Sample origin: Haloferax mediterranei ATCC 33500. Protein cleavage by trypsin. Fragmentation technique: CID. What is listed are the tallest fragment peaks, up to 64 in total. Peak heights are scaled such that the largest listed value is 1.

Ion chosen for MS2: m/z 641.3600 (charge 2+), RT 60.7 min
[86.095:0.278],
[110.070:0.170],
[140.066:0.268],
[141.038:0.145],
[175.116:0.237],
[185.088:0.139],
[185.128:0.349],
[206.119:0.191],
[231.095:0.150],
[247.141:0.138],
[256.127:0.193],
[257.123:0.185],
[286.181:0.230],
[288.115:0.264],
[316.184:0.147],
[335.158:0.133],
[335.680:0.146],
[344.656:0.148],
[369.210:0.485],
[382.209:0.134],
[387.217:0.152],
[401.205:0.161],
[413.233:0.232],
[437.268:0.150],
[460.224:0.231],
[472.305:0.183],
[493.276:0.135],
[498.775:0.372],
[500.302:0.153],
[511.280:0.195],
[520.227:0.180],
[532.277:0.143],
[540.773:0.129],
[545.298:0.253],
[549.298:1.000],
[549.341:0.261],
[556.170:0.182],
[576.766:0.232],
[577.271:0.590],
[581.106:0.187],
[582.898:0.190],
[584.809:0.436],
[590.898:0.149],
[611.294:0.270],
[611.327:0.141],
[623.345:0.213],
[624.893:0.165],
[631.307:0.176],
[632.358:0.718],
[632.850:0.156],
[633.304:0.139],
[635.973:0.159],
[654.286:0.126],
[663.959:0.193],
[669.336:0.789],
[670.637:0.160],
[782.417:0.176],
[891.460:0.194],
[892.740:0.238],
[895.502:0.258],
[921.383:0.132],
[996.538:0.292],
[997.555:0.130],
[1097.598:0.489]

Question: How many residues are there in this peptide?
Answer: 11 residues.

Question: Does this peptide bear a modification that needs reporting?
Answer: No, nothing to report.

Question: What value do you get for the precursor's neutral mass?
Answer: Take the m/z, subtract 1.00728, multiply what remains by 2, and you get 1280.705 Da.

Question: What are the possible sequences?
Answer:
* IATTLLHELDR (0.99)

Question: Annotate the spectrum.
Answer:
86.095 → imm(L/I)
110.070 → imm(H)
175.116 → y1+
185.128 → b2+
286.181 → b3+
316.184 → int(TTL)
369.210 → b4-H2O+
387.217 → b4+
493.276 → int(LLHE)
498.775 → y8++
500.302 → b5+
532.277 → y4+
545.298 → b10-H2O++
549.298 → y9++
584.809 → y10++
632.358 → prec-H2O++
632.850 → prec-NH3++
669.336 → y5+
782.417 → y6+
895.502 → y7+
996.538 → y8+
1097.598 → y9+

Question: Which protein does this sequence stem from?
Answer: acetyl-CoA C-acyltransferase (aca1, I3RB67), residues 346 to 356.

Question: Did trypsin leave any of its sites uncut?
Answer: Missed sites: 0.

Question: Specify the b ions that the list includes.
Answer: b2, b3, b4 and b5.

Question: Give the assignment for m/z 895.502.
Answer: The annotation at m/z 895.502 is y7+, which stands for the last 7 residues (LLHELDR), charge 1+.